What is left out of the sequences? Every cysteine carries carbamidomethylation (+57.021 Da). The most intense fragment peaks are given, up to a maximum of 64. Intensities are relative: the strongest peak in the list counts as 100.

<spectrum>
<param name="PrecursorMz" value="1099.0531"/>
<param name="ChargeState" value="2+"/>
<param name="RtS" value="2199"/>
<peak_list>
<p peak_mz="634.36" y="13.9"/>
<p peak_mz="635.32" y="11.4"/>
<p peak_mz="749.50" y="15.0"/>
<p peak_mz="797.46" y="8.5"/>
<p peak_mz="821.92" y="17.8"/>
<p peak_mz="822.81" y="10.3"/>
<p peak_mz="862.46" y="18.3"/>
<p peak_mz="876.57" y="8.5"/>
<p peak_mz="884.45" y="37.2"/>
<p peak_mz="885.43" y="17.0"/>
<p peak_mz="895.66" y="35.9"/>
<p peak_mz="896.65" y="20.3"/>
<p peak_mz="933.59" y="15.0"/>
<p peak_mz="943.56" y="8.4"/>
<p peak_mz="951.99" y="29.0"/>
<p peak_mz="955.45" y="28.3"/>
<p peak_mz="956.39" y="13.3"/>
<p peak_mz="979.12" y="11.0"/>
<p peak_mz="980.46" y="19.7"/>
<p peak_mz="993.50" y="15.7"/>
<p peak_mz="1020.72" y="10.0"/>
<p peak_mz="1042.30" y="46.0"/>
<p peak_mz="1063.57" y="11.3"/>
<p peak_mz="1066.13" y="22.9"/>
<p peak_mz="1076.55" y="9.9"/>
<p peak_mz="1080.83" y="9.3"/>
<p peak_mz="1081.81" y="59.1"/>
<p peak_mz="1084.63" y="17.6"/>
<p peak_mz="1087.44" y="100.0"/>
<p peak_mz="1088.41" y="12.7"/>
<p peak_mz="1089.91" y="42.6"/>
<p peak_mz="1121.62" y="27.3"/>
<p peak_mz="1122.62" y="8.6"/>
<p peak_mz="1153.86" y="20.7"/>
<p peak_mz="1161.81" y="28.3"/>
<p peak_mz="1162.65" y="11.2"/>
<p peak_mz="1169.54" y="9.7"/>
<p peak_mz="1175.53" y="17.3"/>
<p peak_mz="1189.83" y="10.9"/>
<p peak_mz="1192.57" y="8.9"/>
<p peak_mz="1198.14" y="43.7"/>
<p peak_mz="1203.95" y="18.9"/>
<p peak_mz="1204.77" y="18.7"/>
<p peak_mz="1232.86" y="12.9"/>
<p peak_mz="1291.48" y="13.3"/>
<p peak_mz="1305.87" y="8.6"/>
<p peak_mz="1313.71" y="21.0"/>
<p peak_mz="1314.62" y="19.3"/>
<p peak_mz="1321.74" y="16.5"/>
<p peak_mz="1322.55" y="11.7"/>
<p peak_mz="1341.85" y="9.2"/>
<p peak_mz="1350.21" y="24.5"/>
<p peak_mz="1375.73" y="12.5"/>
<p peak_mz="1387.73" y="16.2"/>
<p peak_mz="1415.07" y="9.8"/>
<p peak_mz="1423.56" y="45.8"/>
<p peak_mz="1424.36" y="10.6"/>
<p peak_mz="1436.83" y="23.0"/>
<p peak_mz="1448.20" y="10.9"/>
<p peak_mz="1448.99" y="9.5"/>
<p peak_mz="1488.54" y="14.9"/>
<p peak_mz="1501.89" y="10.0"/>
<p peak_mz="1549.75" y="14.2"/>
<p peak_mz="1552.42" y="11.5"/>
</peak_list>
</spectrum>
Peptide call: NPPILILDEATSALDNESER [99%]
Modifications: none
Share of listed intensity explained: 23%
Bonds covered: 11 of 19
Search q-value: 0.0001
Explained peaks: 634.36: y5, 749.50: y6, 862.46: y7, 933.59: y8, 1020.72: y9, 1121.62: y10, 1192.57: y11, 1321.74: y12, 1436.83: y13, 1549.75: y14, 1042.30: y19++, 876.57: b8, 1076.55: b10, 1089.91: p-H2O++, 1122.62: y10 13C, 1322.55: y12 13C

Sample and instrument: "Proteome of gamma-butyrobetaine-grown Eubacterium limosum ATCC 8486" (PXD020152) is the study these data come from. The material is from Eubacterium limosum. Sample conditions: strain: ATCC 8486; genome: CP019962.1; material: cells; treatment: gamma-butyrobetaine as growth substrate; dose: 50 mM; medium: defined anaerobic low salt medium. Peptides were produced with trypsin as the protease. Mass spectrometer used: Orbitrap Fusion. MS2 resolution: low (0.5 m/z tolerance).